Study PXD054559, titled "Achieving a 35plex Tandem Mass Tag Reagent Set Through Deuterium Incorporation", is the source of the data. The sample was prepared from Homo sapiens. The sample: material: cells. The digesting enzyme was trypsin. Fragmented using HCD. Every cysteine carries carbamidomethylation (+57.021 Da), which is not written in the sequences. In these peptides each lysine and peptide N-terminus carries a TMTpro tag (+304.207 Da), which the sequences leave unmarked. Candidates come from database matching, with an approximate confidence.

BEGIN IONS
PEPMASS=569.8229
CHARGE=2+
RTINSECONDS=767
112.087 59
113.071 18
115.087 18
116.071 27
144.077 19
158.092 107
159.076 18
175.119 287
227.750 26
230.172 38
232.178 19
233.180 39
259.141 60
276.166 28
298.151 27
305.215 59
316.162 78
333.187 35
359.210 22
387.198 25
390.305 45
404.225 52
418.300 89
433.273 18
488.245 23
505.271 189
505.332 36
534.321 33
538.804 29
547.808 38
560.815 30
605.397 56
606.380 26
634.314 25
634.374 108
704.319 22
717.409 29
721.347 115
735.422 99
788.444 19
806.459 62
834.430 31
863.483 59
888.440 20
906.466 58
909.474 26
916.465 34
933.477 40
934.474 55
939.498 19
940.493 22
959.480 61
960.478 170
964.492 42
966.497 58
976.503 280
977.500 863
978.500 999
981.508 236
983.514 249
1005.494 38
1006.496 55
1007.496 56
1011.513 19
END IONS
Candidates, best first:
#1 ISETAGTR 99%
Modifications: only the fixed ones
Molecular formula: C41[13C]7H84N12[15N]2O17
Backbone bonds with an ion: 7 of 7
Source protein: NGFI-A-binding protein 2 (NAB2, Q15742)
Residues: 130-137
Protein's organism: Homo sapiens
Neutral mass: 1137.631 Da
Assigned peaks:
mz,ion
175.119,y1
505.271,y5
721.347,y7
634.374,b3
158.092,y1-NH3
735.422,b4
418.300,b1
316.162,y3-NH3
806.459,b5
259.141,y2-NH3
305.215,intact tag
863.483,b6
112.087,imm R-NH3
404.225,y4
390.305,a1
505.332,b2
333.187,y3
560.815,precursor-H2O^2+
717.409,b4-H2O
276.166,y2
606.380,a3
634.314,y6
387.198,y4-NH3
488.245,y5-NH3
704.319,y7-NH3
788.444,b5-H2O